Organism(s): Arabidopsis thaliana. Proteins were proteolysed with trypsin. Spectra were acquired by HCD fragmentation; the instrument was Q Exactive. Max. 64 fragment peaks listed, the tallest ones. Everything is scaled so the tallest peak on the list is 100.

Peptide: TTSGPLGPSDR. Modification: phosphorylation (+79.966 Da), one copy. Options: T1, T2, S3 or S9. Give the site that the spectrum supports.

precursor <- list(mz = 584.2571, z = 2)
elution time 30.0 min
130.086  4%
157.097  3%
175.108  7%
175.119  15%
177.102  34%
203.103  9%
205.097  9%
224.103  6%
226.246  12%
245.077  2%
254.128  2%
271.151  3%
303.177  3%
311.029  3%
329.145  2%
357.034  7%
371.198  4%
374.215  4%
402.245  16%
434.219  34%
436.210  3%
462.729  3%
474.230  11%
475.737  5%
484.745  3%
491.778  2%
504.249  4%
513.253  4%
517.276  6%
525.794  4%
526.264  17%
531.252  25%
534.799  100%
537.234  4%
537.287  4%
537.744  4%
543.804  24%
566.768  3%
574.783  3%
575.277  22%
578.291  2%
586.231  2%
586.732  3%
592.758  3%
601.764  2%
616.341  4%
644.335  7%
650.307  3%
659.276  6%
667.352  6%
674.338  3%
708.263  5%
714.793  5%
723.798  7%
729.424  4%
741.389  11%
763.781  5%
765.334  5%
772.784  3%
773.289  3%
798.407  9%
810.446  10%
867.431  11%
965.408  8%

Site: S3. Peptide: TTS[Phospho]GPLGPSDR. Agreement with b2 at 203.103 and y9 at 965.408 is found for S3 but not for T2. The assignment to S3 agrees with b2 at 203.103 and y9 at 965.408, while the assignment to T1 does not. The modification must be on S3, not on S9, to fit y4 at 474.230, y5 at 531.252 and y7 at 741.389.

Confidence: secure, 99%
Peak annotations: a2 (175.108), y1 (175.119), b2 (203.103), b4-H3PO4 (329.145), y7²⁺ (371.198), y9-H3PO4²⁺ (434.219), y4 (474.230), y10-H3PO4²⁺ (484.745), y5 (531.252), y6 (644.335), y7 (741.389), y8 (798.407), y9-H3PO4 (867.431), y9 (965.408)